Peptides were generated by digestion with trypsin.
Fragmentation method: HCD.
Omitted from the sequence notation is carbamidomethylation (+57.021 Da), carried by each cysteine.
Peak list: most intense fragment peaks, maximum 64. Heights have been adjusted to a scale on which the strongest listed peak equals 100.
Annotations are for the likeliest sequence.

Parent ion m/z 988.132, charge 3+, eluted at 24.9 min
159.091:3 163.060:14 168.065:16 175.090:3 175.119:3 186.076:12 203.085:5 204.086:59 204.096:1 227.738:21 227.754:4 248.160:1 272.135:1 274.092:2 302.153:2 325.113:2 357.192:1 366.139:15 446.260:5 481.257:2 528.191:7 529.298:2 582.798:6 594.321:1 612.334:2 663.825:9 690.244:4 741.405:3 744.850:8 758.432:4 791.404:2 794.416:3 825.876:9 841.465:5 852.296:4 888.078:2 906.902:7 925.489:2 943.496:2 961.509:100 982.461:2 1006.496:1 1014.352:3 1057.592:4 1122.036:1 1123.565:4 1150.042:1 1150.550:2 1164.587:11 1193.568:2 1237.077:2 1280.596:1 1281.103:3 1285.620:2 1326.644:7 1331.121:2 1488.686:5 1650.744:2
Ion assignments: {"248.16": "y2 +TK", "446.26": "y4 +PT", "1057.59": "y10", "529.30": "y10²⁺", "1150.04": "y25²⁺", "1193.57": "y26²⁺ +S", "1237.08": "y27²⁺ +S", "1280.60": "y28²⁺ +S", "1331.12": "y29²⁺ +T", "203.09": "b2 +MA", "302.15": "b3 +V", "794.42": "y16-H2O²⁺", "175.09": "a2", "982.46": "parent-NH3³⁺", "1150.55": "y25²⁺ iso1", "1281.10": "y28²⁺ iso1"}
Sequences that fit:
1) MAVTSSSGGSSGSSSSSSSSSIPSAEKVPTTK	0.90
Formula: C117H200N34O53S
Theoretical neutral mass: 2961.3721 Da
Intensity explained: 10%
Bonds covered: 9 of 31
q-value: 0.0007
Neutral mass: 2961.374 Da